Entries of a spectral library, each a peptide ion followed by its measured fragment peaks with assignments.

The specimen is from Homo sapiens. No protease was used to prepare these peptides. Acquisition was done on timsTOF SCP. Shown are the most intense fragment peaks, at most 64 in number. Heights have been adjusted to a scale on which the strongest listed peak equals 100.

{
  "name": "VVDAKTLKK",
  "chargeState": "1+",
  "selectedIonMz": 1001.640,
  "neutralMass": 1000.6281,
  "masses": [275.214, 314.176, 336.239, 357.222, 367.196, 371.174, 385.205, 388.207, 414.208, 453.329, 456.281, 471.328, 489.343, 495.297, 513.309, 524.362, 541.300, 543.276, 558.348, 578.336, 596.337, 614.349, 617.436, 652.431, 653.025, 655.414, 657.406, 662.416, 676.367, 680.481, 686.355, 688.470, 696.383, 699.439, 702.341, 709.431, 726.457, 727.435, 740.476, 746.488, 769.479, 771.472, 786.470, 791.535, 803.514, 826.466, 853.528, 855.531, 860.502, 869.551, 870.487, 872.441, 873.549, 911.407, 918.480, 957.586, 960.517, 972.571, 973.598, 974.621, 983.644, 984.604, 986.546, 1003.618],
  "heights": [11, 17, 6, 13, 13, 6, 12, 6, 12, 7, 13, 7, 26, 8, 28, 7, 7, 10, 6, 17, 15, 72, 19, 6, 6, 13, 7, 9, 6, 7, 7, 52, 6, 25, 5, 31, 7, 96, 8, 6, 7, 11, 6, 5, 17, 6, 6, 28, 7, 6, 10, 7, 7, 8, 6, 6, 6, 6, 75, 19, 20, 57, 12, 100],
  "ann": ["y2", "b3", "", "", "b4-H2O", "", "b4", "", "", "", "", "y4-H2O", "y4", "b5-H2O", "b5", "", "", "", "", "", "b6-H2O", "b6", "y5", "", "", "", "", "", "", "", "", "y6", "", "a7", "", "b7-H2O", "", "b7", "", "", "", "", "y7-NH3", "", "y7", "", "", "b8", "", "", "", "", "", "", "", "", "", "", "", "", "prec-H2O", "prec-NH3", "", ""]
}
Est. probability: 99%

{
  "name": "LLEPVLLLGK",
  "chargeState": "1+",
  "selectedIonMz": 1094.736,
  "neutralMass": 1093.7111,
  "masses": [202.107, 284.184, 285.183, 309.231, 310.216, 317.220, 325.233, 350.234, 356.220, 367.262, 393.255, 395.306, 408.270, 422.252, 423.300, 424.286, 426.353, 430.300, 439.256, 445.253, 453.273, 470.306, 485.293, 508.389, 524.341, 528.330, 534.322, 536.382, 543.380, 552.338, 568.359, 569.370, 576.279, 579.360, 592.408, 610.407, 620.413, 637.433, 638.446, 649.472, 651.463, 665.425, 695.474, 715.477, 722.455, 739.518, 769.461, 771.444, 778.508, 780.523, 794.518, 810.520, 835.509, 850.545, 868.556, 890.504, 892.597, 897.352, 975.672, 996.573, 1004.666, 1020.624, 1054.743, 1067.629],
  "heights": [7, 11, 20, 11, 13, 12, 13, 7, 13, 8, 7, 13, 7, 14, 20, 11, 8, 13, 26, 21, 12, 10, 8, 18, 15, 7, 8, 54, 12, 55, 18, 8, 10, 10, 10, 21, 21, 28, 7, 28, 6, 100, 7, 8, 14, 38, 12, 7, 65, 11, 7, 9, 7, 13, 9, 8, 9, 7, 6, 9, 8, 10, 6, 10],
  "ann": ["", "", "", "", "int PVL", "y3", "", "", "b3", "", "", "", "", "", "int PVLL", "", "", "y4", "int LEPV", "", "b4", "", "", "", "a5", "", "b5-H2O", "int PVLLL", "y5", "b5", "", "", "", "", "", "", "", "a6", "a6 13C", "", "", "b6", "", "", "", "y7", "", "", "b7", "", "", "", "", "y8-H2O", "y8", "", "", "", "", "", "", "", "", ""]
}
Est. probability: 99%